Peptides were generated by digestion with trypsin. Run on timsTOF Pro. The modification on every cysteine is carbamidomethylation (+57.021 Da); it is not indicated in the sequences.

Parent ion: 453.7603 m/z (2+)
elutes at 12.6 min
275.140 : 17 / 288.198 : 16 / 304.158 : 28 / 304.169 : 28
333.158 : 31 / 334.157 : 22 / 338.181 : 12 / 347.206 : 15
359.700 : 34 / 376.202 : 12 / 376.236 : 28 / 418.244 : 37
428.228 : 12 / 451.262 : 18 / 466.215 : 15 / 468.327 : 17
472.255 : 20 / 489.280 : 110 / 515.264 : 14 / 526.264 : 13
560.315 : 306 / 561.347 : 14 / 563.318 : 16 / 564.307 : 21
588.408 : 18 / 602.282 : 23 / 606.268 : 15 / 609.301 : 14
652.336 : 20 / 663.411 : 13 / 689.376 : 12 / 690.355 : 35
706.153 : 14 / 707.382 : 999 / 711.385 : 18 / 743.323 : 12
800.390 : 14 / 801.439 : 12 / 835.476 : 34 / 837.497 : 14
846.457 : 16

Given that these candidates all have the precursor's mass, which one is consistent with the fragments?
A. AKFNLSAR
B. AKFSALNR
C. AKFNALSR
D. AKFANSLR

Option D.

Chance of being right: 99%
Fragment assignments: 707.382 [y6] | 560.315 [y5] | 489.280 [y4] | 418.244 [b4] | 690.355 [y6-NH3] | 835.476 [y7] | 472.255 [y4-NH3] | 288.198 [y2] | 347.206 [b3] | 515.264 [b5-NH3] | 689.376 [y6-H2O]